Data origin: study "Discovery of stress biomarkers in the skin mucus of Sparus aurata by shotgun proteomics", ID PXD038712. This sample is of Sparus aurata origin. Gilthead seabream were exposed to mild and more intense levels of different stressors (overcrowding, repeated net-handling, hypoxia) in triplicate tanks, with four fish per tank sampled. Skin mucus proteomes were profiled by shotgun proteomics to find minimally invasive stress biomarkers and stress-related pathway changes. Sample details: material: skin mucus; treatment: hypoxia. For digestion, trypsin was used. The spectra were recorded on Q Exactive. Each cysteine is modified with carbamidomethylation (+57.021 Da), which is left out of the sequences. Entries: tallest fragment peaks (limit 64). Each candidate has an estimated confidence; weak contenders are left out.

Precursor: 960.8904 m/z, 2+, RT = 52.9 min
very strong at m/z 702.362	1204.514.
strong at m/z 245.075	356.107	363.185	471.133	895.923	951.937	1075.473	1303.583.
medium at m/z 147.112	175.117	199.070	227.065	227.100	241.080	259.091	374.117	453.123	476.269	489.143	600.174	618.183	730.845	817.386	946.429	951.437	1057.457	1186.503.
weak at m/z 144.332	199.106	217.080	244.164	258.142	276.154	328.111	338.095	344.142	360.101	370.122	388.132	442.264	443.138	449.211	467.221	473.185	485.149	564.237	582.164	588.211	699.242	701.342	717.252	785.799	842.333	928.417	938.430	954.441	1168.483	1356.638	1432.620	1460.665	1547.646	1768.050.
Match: EDEDEVEEEDPEISEK
Conf.: very high
Not ruled out: none
PTMs: none; Intensity explained: 74%; Cleavages seen: 13 of 15; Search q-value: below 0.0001; Source protein: Coatomer subunit beta' (COPB2, A0A671Z3D3); Residues: 889-904; Observed mass: 1919.766 Da
Peak labels: y1 = 147.112; y2 = 276.154; y3 = 363.185; y4 = 476.269; y6 = 702.362; y7 = 817.386; y8 = 946.429; y9 = 1075.473; y10 = 1204.514; y11 = 1303.583; y12 = 1432.620; y13 = 1547.646; b2 = 245.075; b3 = 374.117; b4 = 489.143; b5 = 618.183; b6 = 717.252; y2-H2O = 258.142; y8-H2O = 928.417; y9-H2O = 1057.457; y10-H2O = 1186.503; b2-H2O = 227.065; b3-H2O = 356.107; b4-H2O = 471.133; b5-H2O = 600.174; b6-H2O = 699.242; a2 = 217.080; internal PE-CO = 199.106; internal PE = 227.100; internal EE-H2O = 241.080; internal EE = 259.091; internal DEV = 344.142; internal DED = 360.101; internal EEE-H2O = 370.122; internal EEE = 388.132; internal EDEV = 473.185